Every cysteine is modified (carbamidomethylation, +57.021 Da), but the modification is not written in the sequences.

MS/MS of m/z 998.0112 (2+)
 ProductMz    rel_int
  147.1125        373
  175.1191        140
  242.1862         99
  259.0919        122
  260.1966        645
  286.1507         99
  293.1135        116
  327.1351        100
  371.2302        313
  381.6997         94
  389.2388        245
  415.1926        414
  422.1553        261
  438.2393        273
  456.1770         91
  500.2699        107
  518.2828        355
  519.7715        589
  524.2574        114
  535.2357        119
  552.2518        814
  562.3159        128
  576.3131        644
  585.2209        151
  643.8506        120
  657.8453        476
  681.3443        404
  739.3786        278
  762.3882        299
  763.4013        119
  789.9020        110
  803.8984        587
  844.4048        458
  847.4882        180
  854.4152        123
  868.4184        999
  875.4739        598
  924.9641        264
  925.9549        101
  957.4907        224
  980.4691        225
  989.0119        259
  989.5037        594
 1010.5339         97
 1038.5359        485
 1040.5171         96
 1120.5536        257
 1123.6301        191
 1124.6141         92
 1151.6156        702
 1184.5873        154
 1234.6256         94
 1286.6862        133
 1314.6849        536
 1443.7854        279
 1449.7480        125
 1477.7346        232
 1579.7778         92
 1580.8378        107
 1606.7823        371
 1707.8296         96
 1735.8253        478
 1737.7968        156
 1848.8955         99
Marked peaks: 147.1125 is y1 +K, 260.1966 is y2 +L, 389.2388 is y3 +E, 518.2828 is y4 +E, 681.3443 is y5 +Y, 844.4048 is y6 +Y, 957.4907 is y7 +L, 1120.5536 is y8 +Y, 1443.7854 is y11 +PLL, 1580.8378 is y12 +H, 286.1507 is b2 +RE, 415.1926 is b3 +E, 552.2518 is b4 +H, 762.3882 is b6 +PL, 875.4739 is b7 +L, 438.2393 is b7++, 1038.5359 is b8 +Y, 519.7715 is b8++, 1151.6156 is b9 +L, 576.3131 is b9++, 1314.6849 is b10 +Y, 657.8453 is b10++, 1477.7346 is b11 +Y, 739.3786 is b11++, 1606.7823 is b12 +E, 803.8984 is b12++, 1735.8253 is b13 +E, 868.4184 is b13++, 924.9641 is b14++ +L, 242.1862 is y2-H2O, 371.2302 is y3-H2O, 500.2699 is y4-H2O, 524.2574 is a4, 1010.5339 is a8, 1123.6301 is a9, 1286.6862 is a10, 1449.7480 is a11, 1707.8296 is a13, 989.0119 is precursor-H2O++, 989.5037 is precursor-NH3++, 259.0919 is internal EE, 293.1135 is internal YE, 327.1351 is internal YY, 422.1553 is internal YEE, 456.1770 is internal YYE, 535.2357 is internal YEEL, 585.2209 is internal YYEE
Putative peptide: REEHPLLYLYYEELK [firm]
Calculated monoisotopic mass: 1994.0149 Da | Error: -3.5 ppm | Protein: Sulfotransferase 1B1 (Sult1b1, Q9QWG7) | Protein's organism: Mus musculus | Observed mass: 1994.008 Da

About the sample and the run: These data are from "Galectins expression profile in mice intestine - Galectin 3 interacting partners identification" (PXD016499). Sampled organism(s): Mus musculus. Conditions of this sample: strain: C57BL/6; material: jejunum enterocytes. Proteins were proteolysed with trypsin. MS2 fragmentation method: HCD.